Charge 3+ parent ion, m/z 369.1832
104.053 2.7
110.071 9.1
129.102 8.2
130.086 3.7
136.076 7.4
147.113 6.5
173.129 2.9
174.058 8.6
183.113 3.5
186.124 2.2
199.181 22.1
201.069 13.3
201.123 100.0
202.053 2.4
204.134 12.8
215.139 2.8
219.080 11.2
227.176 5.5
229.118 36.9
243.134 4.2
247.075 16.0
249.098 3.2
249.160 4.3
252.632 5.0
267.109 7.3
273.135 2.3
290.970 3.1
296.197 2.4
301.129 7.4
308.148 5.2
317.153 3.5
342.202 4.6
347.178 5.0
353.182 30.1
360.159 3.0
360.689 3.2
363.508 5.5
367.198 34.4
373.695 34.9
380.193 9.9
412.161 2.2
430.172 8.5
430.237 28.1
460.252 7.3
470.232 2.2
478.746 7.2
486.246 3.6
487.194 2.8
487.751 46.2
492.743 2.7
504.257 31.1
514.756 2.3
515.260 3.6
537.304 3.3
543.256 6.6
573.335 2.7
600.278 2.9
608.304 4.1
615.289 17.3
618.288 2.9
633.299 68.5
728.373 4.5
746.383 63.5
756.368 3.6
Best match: MDLIEHYGK (confidence 0.99)
Modified residues: none | Formula: C49H76N12O15S | Calculated monoisotopic mass: 1104.5274 Da | Mass error: +0.4 ppm | Neutral mass: 1104.528 Da
Identified fragments: 104.053 is imm(M); 110.071 is imm(H); 129.102 is y1-H2O; 130.086 is y1-NH3; 136.076 is imm(Y); 147.113 is y1; 186.124 is y2-H2O; 199.181 is internal LI-CO; 201.123 is internal DL-CO; 204.134 is y2; 215.139 is internal IE-CO; 219.080 is a2; 227.176 is internal LI; 229.118 is internal DL; 243.134 is internal IE; 247.075 is b2; 249.098 is internal EH-H2O; 252.632 is y4 2+; 267.109 is internal EH; 273.135 is internal HY-CO; 301.129 is internal HY; 308.148 is y5-H2O 2+; 317.153 is y5 2+; 342.202 is internal DLI; 360.159 is b3; 363.508 is precursor-NH3 3+; 367.198 is y3; 373.695 is y6 2+; 380.193 is internal IEH; 412.161 is internal EHY-H2O; 430.172 is internal EHY; 430.237 is y7 2+; 478.746 is y8-H2O 2+; 486.246 is y4-H2O; 487.194 is internal EHYG; 487.751 is y8 2+; 504.257 is y4; 543.256 is internal IEHY; 615.289 is y5-H2O; 633.299 is y5; 728.373 is y6-H2O; 746.383 is y6

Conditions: Conditions of this sample: run type: standard. Tandem mass spectra were obtained by HCD. Sample: chemically synthesised peptides.